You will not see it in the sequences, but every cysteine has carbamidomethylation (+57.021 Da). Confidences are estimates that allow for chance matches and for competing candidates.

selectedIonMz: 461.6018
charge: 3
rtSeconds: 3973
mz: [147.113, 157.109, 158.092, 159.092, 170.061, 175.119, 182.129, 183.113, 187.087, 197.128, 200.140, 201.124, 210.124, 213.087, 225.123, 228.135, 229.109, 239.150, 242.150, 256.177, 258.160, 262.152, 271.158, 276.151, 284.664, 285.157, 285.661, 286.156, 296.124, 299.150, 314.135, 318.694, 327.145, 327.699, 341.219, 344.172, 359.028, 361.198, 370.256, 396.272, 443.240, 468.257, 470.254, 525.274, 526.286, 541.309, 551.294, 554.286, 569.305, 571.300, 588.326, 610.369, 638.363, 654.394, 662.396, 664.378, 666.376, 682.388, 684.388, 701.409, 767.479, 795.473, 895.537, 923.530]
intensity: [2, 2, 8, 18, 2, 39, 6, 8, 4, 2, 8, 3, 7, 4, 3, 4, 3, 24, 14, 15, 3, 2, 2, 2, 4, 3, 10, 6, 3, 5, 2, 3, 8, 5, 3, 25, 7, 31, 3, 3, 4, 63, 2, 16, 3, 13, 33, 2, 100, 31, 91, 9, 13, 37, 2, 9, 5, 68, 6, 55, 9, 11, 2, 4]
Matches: {"VRPDTIIQVWR": "99%"}
Mods: none; Calculated monoisotopic mass: 1381.7830 Da; Precursor mass error: +0.4 ppm; Share of listed intensity explained: 83%; Protein's organism: Equus caballus; Neutral mass: 1381.784 Da
Interpreted peaks: y1 (175.12) | y2 (361.20) | y4 (588.33) | y5 (701.41) | b2 (256.18) | b4 (468.26) | b5 (569.31) | b5^2+ (285.16) | b6 (682.39) | b7 (795.47) | b8 (923.53) | y1-18 (157.11) | y1-17 (158.09) | y2-17 (344.17) | y3-17 (443.24) | y4-17 (571.30) | y4-17^2+ (286.16) | y5-17 (684.39) | b2-17 (239.15) | b5-18 (551.29) | b5-18^2+ (276.15) | b6-18 (664.38) | a5 (541.31) | a6 (654.39) | a7 (767.48) | a8 (895.54) | QV-28 internal (200.14) | PD internal (213.09) | QV internal (228.14) | IQ internal (242.15) | PDT-18 internal (296.12) | PDT internal (314.14) | IQV internal (341.22) | imm(W) (159.09)

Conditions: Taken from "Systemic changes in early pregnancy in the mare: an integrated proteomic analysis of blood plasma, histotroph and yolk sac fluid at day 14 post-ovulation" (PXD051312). In terms of species, the sample is from Equus caballus. Cleaved with trypsin. MS2 fragmentation method: HCD.